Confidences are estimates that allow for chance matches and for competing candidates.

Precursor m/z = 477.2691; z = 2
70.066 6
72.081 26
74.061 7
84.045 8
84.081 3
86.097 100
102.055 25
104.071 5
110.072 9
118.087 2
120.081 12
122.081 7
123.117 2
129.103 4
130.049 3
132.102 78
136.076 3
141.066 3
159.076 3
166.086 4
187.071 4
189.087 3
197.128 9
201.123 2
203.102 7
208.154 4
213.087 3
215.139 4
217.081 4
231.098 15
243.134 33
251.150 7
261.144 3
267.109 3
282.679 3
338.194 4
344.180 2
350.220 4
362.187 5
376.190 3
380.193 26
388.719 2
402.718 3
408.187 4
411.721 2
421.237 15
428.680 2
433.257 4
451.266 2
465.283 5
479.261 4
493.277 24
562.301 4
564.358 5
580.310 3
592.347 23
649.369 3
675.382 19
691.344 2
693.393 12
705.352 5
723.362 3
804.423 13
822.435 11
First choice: HELISLEI
Confidence: 80%
Alternatives: LEHLVTEL (confidence 10%)
Marked peaks (top candidate): {"y1+": 132.102, "y2+": 261.144, "b2+": 267.109, "b3+": 380.193, "b4+": 493.277, "b5+": 580.310, "b6+": 693.393, "b7+": 822.435, "b7++": 411.721, "y2-H2O+": 243.134, "b5-H2O+": 562.301, "b6-H2O+": 675.382, "b6-H2O++": 338.194, "b7-H2O+": 804.423, "b7-H2O++": 402.718, "a4+": 465.283, "internal IS": 201.123, "imm. E-H2O": 84.045, "imm. L/I": 86.097, "imm. E": 102.055, "imm. H": 110.072}

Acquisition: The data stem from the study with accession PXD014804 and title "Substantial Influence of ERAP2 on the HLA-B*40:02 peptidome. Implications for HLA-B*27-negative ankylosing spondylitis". Biological source: Homo sapiens. Recorded for this sample: strain: HMy2.C1R transfected with HLA-B*40:02; material: B lymphoblastoid cells; extract: HLA class I-bound peptides (W6/32 immunoaffinity, acid elution). Enzyme field: none; sample not digested. The fragmentation method was HCD, and the measurements were made on Q Exactive.